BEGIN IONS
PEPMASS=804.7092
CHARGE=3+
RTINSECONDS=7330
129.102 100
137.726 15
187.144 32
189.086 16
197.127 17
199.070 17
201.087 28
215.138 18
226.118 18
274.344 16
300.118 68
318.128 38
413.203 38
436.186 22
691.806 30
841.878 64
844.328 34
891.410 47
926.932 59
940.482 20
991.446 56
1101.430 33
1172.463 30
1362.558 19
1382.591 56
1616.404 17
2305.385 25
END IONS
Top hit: ESTLEAVGDKPLAEQC[Carbamidomethyl]TFC[Carbamidomethyl]EK
Match confidence: 99%
Mods: carbamidomethylation on C16 and carbamidomethylation on C19
Molecular formula: C101H162N26O38S2
Calculated mass: 2411.0985 Da
Mass error: +3.0 ppm
Explained intensity: 86%
Bonds covered: 10 of 20
Protein's organism: Physcomitrium patens
Order taken from the database: E1-T3, G8-K10, P11-L12, E14-Q15, C16-F18, C19-K21
Fragment ions: 436.186 y3, 844.328 y6, 1101.430 y8, 1172.463 y9, 1382.591 y11, 691.806 y11++, 841.878 y14++, 891.410 y15++, 926.932 y16++, 991.446 y17++, 318.128 b3, 129.102 y1-H2O, 199.070 b2-H2O, 300.118 b3-H2O, 413.203 b4-H2O, 189.086 a2, 187.144 int. TL-CO, 197.127 int. TL-H2O, 201.087 int. EA, 215.138 int. TL

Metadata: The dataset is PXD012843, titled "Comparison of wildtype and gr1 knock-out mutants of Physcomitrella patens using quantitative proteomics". The sample derives from Physcomitrium patens. Sample details: material: protonema; treatment: high light; time: 1 h; mixed genotypes: wild type background (plastid roGFP2 sensor line) and gr1 knockout. The proteins underwent trypsin digestion. Instrument: Q Exactive; fragmentation: HCD.